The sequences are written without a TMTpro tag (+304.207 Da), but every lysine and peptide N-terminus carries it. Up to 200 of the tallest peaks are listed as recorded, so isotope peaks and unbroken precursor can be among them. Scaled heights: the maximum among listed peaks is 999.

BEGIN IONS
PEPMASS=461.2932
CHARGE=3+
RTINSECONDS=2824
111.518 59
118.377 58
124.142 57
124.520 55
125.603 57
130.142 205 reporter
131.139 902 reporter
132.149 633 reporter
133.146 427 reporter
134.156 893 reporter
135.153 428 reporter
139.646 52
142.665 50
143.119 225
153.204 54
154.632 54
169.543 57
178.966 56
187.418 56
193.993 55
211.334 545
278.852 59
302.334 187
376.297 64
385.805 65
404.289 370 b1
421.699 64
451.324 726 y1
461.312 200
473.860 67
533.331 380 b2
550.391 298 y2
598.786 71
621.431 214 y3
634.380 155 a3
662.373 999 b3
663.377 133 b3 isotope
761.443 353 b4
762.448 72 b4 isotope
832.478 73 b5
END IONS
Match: VEEVAVK (prob. 98%)
Modified residues: only the fixed ones; Calculated monoisotopic mass: 1380.8474 Da; Precursor error: +7.5 ppm; Share of listed intensity explained: 76%; Bonds covered: 6 of 6; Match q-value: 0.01; Source protein: Neurofilament medium polypeptide (Nefm, P08553); Protein positions: 586-592; Species: Mus musculus

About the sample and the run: Sample origin: Mus musculus. Recorded for this sample: material: whole brain. Digest: trypsin. These are HCD spectra acquired on Q Exactive HF-X.